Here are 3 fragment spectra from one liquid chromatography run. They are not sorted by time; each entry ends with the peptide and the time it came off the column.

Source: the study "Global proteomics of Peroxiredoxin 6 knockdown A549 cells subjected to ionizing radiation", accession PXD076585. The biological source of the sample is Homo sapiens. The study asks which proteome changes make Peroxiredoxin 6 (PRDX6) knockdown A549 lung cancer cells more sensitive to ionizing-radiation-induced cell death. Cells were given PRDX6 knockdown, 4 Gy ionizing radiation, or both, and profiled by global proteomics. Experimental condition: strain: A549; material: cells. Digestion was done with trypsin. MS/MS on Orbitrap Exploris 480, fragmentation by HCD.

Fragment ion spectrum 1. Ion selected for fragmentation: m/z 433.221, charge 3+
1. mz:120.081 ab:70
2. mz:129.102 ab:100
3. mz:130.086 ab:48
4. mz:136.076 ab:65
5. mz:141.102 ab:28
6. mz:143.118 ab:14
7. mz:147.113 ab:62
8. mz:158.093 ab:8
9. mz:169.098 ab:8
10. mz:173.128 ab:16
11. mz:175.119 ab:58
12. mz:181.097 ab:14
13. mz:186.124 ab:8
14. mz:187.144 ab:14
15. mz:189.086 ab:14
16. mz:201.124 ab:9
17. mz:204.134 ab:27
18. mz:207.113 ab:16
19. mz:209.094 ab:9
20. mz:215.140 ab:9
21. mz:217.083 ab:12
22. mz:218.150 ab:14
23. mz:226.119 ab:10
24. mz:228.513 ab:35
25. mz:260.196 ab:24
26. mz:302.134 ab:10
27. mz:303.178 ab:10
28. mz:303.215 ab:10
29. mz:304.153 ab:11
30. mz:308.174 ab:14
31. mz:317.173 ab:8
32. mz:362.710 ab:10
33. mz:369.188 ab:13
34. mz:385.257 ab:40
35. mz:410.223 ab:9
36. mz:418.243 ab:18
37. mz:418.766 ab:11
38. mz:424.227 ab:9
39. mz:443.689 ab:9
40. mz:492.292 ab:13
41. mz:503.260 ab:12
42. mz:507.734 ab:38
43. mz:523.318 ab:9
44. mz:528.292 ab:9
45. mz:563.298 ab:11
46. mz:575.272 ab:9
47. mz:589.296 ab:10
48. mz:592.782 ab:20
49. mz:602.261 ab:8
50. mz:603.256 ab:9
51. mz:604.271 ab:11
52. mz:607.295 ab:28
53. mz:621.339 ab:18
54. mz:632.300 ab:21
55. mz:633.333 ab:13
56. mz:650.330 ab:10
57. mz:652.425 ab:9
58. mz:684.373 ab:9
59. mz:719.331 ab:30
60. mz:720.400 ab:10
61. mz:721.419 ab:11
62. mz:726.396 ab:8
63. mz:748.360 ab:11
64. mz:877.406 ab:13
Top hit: LGIHEDSQN(+0.98)RK, 90%
Peak identities: y1-H2O = 129.102, y1-NH3 = 130.086, a2 = 143.118, y1 = 147.113, y2 = 303.215, int GIH = 308.174, y5++ = 317.173, y3 = 418.243, y8++ = 507.734, y4-H2O = 528.292, y10++ = 592.782, y5 = 633.333, y6 = 748.360, y7 = 877.406
RT (min): 7.9

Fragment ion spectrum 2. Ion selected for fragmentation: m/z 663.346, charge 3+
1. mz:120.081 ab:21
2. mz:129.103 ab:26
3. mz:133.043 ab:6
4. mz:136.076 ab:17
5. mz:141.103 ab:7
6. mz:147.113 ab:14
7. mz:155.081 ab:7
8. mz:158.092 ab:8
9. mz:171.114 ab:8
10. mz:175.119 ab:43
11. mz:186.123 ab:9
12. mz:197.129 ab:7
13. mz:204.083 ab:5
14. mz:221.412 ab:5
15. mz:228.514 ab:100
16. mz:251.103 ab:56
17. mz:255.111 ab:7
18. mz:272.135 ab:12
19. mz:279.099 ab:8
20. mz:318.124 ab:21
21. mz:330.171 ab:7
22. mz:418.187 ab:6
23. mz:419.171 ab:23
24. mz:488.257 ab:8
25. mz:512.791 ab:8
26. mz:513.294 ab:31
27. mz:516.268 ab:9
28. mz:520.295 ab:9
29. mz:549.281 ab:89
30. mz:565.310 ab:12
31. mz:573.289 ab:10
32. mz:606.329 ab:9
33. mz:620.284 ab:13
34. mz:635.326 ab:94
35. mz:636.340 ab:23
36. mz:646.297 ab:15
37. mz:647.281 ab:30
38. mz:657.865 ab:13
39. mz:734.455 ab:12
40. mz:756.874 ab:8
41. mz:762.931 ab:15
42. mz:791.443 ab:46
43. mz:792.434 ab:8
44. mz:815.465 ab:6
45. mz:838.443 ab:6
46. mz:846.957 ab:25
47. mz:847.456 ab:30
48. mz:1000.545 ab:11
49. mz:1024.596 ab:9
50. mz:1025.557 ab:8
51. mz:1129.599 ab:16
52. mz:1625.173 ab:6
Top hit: DYQGPLK(+57.02)EHEVTIFVR, 90%
Peak identities: F immonium = 120.081, Y immonium = 136.076, y1-NH3 = 158.092, y1 = 175.119, a2 = 251.103, b2 = 279.099, y9++ = 565.310, y10++ = 657.865, y6 = 734.455, y12++ = 762.931, y13++ = 791.443, y14-NH3++ = 846.957, y14-NH3++ M+1 = 847.456, y8 = 1000.545, y9 = 1129.599
RT (min): 58.3

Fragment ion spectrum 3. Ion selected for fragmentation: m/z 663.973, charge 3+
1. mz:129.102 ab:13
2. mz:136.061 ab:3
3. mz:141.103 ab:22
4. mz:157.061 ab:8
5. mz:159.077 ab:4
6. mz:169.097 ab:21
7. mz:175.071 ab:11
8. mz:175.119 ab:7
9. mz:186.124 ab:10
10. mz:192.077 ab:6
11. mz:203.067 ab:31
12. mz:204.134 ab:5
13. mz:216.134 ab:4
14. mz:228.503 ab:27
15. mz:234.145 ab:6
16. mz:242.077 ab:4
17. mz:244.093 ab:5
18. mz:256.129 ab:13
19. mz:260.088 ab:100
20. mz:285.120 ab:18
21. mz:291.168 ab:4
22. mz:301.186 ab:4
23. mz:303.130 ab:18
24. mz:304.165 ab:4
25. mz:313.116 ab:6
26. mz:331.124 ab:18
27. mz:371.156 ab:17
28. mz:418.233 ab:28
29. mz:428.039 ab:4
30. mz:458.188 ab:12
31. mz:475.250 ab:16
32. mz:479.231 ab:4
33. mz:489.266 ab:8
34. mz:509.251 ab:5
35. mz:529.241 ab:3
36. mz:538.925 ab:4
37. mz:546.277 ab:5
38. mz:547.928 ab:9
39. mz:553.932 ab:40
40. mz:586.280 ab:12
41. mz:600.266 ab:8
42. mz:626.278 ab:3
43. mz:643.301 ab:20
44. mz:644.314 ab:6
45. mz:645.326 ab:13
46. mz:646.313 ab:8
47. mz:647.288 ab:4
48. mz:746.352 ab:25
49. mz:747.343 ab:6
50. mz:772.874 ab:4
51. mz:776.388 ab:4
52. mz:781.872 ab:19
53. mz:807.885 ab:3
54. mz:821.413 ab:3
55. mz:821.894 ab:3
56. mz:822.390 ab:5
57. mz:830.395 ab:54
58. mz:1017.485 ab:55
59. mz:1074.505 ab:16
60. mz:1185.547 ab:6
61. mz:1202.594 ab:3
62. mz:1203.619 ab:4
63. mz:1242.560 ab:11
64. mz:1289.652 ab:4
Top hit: SDGAPASDSK(+57.02)PGSSEAAPSSK, 85%; alternatively none of these, 15%
Peak identities: y1-H2O = 129.102, int AP-CO = 141.103, int AS = 159.077, int AP = 169.097, a2 = 175.071, b2 = 203.067, y2-H2O = 216.134, y2 = 234.145, b3-H2O = 242.077, int DGA = 244.093, int PAS = 256.129, b3 = 260.088, a4 = 303.130, b4-H2O = 313.116, b4 = 331.124, int PASD = 371.156, y4 = 418.233, int PASDS = 458.188, y5 = 489.266, y11++ = 509.251, y13++ = 645.326, y15++ = 746.352, y16-H2O++ = 772.874, y8 = 776.388, y16++ = 781.872, y17-NH3++ = 821.894, y17-NH3++ M+1 = 822.390, y17++ = 830.395, y11 = 1017.485, y12 = 1202.594, y13 = 1289.652
RT (min): 8.3